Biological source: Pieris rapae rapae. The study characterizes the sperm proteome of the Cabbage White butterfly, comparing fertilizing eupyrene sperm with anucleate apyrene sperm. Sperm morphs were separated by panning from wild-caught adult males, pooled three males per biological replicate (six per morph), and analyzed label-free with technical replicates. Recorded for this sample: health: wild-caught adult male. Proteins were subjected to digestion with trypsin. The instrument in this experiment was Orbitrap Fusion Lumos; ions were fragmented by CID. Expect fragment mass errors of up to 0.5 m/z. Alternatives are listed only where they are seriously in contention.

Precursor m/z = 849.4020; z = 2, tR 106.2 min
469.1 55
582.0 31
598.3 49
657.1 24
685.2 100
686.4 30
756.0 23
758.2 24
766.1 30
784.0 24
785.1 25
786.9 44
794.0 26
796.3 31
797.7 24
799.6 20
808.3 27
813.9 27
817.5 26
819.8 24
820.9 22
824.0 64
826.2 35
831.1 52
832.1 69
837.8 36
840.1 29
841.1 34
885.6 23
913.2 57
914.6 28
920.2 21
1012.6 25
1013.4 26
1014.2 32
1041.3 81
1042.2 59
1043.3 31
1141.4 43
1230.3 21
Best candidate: VDDDLVEQVSEFFR (prob. 0.90)
Modified residues: none; Error: -2.9 ppm; Precursor neutral mass: 1696.789 Da
Identified fragments: y5+ (685.2) | y8+ (1041.3) | y8+ isotope (1042.2) | y3+ (469.1) | y4+ (598.3) | y5+ isotope (686.4) | p-H2O++ (840.1) | b9+ (1013.4) | a7+ (758.2) | b6+ (657.1)